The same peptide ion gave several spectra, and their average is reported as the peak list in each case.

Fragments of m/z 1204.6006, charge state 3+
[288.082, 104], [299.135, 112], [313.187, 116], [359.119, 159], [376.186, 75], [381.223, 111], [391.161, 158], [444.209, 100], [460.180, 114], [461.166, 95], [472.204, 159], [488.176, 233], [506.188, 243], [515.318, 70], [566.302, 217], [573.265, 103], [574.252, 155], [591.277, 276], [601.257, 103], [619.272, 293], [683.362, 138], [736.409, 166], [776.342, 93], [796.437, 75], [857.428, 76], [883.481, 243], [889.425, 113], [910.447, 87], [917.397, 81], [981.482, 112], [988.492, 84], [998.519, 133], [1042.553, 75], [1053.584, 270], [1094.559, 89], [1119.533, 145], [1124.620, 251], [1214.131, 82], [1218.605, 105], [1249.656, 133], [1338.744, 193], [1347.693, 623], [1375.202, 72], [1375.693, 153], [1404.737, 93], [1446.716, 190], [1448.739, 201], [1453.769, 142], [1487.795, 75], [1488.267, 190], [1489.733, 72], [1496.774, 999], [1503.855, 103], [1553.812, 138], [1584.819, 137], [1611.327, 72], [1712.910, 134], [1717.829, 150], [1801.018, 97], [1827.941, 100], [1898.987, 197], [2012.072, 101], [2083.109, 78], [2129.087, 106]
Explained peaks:
- 288.082: internal-GDD
- 359.119: internal-AGDD
- 381.223: y3
- 391.161: b4
- 488.176: b5-H2O
- 506.188: b5
- 566.302: y5
- 591.277: a6
- 601.257: b6-H2O
- 619.272: b6
- 736.409: y7
- 883.481: y8
- 1053.584: y10
- 1124.620: y11
- 1214.131: y23(2+)
- 1249.656: y24(2+)
- 1338.744: y13
- 1347.693: y26(2+)
- 1448.739: y28(2+)
- 1453.769: y14
- 1488.267: y29-H2O(2+)
- 1553.812: y30(2+)
- 1584.819: y15
- 1611.327: y31(2+)
- 1712.910: y16
- 1827.941: y17
- 1898.987: y18
- 2012.072: y19
- 2083.109: y20
Sequences that fit:
- FAGDDLPSN(+0.98)PVAC(+57.02)ALAIADKMDTLAGIFGIGQHPK, almost certain, 99%
Formula: C160H251N41O50S2 | Calculated monoisotopic mass: 3610.7800 Da | Share of listed intensity explained: 54% | Source protein: Glycine--tRNA ligase beta subunit (glyS, P00961) | Location: 438-472 | Stretches of unproven order: F1-D4, S8-N9, P10-V11, C13-L15, T23-L24, G26-I27, G29-I30, G31-Q32, H33-K35

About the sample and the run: Sample organism: Escherichia coli. Fragmentation: HCD.